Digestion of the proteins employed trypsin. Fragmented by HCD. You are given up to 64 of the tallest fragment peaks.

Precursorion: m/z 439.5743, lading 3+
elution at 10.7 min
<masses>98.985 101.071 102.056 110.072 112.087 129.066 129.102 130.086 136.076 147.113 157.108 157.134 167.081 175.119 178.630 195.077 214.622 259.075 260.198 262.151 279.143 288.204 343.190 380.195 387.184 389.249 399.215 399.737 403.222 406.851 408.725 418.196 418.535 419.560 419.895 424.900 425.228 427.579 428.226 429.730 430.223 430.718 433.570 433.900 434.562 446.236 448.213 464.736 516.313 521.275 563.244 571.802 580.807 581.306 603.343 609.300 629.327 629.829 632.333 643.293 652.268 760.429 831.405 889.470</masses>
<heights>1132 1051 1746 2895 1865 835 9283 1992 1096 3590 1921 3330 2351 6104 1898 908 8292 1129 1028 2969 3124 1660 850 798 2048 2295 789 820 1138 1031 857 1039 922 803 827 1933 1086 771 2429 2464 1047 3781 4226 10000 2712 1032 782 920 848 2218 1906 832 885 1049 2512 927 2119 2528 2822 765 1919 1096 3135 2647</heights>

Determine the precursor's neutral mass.
Taking the proton mass 1.00728 off the m/z and then multiplying by 3 gives 1315.701 Da.

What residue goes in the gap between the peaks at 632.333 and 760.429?
Taking the difference yields 128.096, in agreement with lysine (K), residue mass 128.095.

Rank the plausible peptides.
1. RRDEKNELTR, 0.99

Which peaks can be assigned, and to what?
immonium E 102.056
immonium R-NH3 112.087
b2 2+ 157.108
y1 175.119
b3 2+ 214.622
b4 2+ 279.143
b5 2+ 343.190
y3 389.249
precursor-H2O 3+ 433.570
precursor-NH3 3+ 433.900
b7 2+ 464.736
b8 2+ 521.275
b9 2+ 571.802
y9 2+ 580.807
y9 2+ M+1 581.306
y5 632.333
y6 760.429
y7 889.470

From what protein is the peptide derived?
E3 ubiquitin-protein ligase RBBP6 (RBBP6, Q7Z6E9), residues 1487 to 1496.